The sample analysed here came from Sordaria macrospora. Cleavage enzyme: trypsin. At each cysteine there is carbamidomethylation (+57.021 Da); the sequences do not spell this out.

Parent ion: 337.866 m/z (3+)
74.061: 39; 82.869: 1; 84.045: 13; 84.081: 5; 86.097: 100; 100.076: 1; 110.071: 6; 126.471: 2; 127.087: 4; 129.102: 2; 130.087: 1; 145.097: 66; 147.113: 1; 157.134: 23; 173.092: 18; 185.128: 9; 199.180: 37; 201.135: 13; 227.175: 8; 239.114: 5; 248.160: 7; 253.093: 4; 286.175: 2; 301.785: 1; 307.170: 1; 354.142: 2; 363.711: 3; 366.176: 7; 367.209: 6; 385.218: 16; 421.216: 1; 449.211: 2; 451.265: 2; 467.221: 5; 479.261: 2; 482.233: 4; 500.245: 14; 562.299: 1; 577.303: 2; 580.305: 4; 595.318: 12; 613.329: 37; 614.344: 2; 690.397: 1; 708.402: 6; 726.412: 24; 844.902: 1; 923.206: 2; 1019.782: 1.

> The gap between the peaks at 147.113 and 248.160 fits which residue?
Delta = 101.047; match: threonine (T) (residue mass 101.048).

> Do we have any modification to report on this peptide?
Negative.

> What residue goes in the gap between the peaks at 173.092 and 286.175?
Here the gap is 113.083, a match for leucine or isoleucine (L/I) with its residue mass of 113.084.

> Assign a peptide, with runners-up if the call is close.
TALLLDHTK (almost certain, 99%)

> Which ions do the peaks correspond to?
- y1^2+, 74.061
- Imm-K-NH3, 84.081
- Imm-L/I, 86.097
- Imm-H, 110.071
- y1-H2O, 129.102
- y1-NH3, 130.087
- a2, 145.097
- y1, 147.113
- internal-AL-CO, 157.134
- b2, 173.092
- internal-AL, 185.128
- internal-LL-CO, 199.180
- internal-LL, 227.175
- internal-HT, 239.114
- y2, 248.160
- internal-DH, 253.093
- b3, 286.175
- y5^2+, 307.170
- internal-DHT, 354.142
- y6^2+, 363.711
- internal-LDH, 366.176
- y3-H2O, 367.209
- y3, 385.218
- internal-LDHT, 467.221
- internal-LLDH, 479.261
- y4-H2O, 482.233
- y4, 500.245
- y5-H2O, 595.318
- y5, 613.329
- y6-H2O, 708.402
- y6, 726.412

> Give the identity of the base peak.
Peak m/z 86.097 -> Imm-L/I: the immonium ion of leucine or isoleucine.